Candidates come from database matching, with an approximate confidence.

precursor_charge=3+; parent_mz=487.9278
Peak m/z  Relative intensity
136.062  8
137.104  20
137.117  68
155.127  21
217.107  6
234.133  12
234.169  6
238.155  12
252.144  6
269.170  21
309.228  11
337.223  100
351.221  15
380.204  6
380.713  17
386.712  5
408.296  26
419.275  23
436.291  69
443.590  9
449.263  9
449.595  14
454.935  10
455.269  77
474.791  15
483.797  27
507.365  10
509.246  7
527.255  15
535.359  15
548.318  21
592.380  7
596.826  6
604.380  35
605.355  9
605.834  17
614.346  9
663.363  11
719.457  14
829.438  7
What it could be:
#1 R(+10.01)AVVVS(+79.97)PK(+8.01)EENK(+8.01) [99%]
Chemical formula: C40[13C]18H103N10[15N]8O22P
Monoisotopic mass: 1460.7599 Da
Explained intensity: 76%
Organism: Homo sapiens
Neutral mass: 1460.762 Da
Order taken from the database: R1-A2
Labelled peaks: y1 at 155.127 | y2 at 269.170 | y4 at 527.255 | y5 at 663.363 | y6 2+ at 380.713 | b2 at 238.155 | b3 at 337.223 | b4 at 436.291 | b5 at 535.359 | y1-H2O at 137.117 | y2-NH3 at 252.144 | y3-H2O at 380.204 | y4-H2O at 509.246 | y7-H3PO4 at 829.438 | b6-H3PO4 at 604.380 | b7-H3PO4 2+ at 351.221 | b9-H3PO4 2+ at 483.797 | b10-H3PO4 2+ at 548.318 | a3 at 309.228 | a4 at 408.296 | a5 at 507.365 | prec-H3PO4 3+ at 455.269 | PK(+8.01) internal at 234.169

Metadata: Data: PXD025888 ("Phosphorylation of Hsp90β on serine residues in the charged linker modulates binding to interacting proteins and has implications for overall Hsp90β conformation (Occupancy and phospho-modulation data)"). The sample comes from Homo sapiens. Run on Orbitrap Fusion.